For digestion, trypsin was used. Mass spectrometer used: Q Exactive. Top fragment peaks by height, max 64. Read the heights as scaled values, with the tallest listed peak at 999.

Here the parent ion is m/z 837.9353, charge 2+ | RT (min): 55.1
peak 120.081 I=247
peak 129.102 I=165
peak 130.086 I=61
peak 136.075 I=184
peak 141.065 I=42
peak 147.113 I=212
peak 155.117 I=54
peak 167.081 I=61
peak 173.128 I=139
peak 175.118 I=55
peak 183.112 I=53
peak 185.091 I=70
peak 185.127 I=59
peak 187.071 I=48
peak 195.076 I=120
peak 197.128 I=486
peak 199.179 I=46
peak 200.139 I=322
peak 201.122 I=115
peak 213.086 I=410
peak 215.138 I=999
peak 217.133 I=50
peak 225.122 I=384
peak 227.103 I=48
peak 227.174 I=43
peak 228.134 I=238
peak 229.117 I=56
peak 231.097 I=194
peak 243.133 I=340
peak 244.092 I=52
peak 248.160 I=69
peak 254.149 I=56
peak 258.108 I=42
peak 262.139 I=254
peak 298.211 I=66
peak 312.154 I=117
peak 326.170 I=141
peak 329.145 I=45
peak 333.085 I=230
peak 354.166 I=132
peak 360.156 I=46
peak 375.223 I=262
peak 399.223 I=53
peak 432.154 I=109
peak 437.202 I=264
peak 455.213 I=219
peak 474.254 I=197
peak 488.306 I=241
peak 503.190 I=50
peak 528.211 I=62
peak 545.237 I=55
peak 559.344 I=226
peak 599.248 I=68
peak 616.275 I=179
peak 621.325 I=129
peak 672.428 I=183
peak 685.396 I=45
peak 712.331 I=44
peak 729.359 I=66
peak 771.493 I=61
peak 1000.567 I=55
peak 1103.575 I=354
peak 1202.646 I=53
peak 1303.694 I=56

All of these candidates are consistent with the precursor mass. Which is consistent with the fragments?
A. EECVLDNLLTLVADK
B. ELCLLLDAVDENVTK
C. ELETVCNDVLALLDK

C, sequence ELETVCNDVLALLDK. Ion types: b and y; matched: 2 for A, 5 for B and 12 for C.

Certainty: 99%
Fragment ions: {"a2": 215.138, "internal ET-H2O": 213.086, "b2-H2O": 225.122, "y10": 1103.575, "b2": 243.133, "y3": 375.223, "y2": 262.139, "y4": 488.306, "internal CND": 333.085, "y5": 559.344, "b4-H2O": 455.213, "y1": 147.113, "internal ET": 231.097, "y6": 672.428, "y1-H2O": 129.102, "internal TV-CO": 173.128, "b3-H2O": 354.166, "internal TV": 201.122, "internal VCND": 432.154, "internal LAL": 298.211, "y1-NH3": 130.086, "y7": 771.493, "internal LA": 185.127, "y12": 1303.694, "internal LD": 229.117, "y9": 1000.567, "internal TV-H2O": 183.112, "y11": 1202.646, "internal DVLA": 399.223, "internal LL-CO": 199.179, "internal NDV": 329.145, "internal LL": 227.174}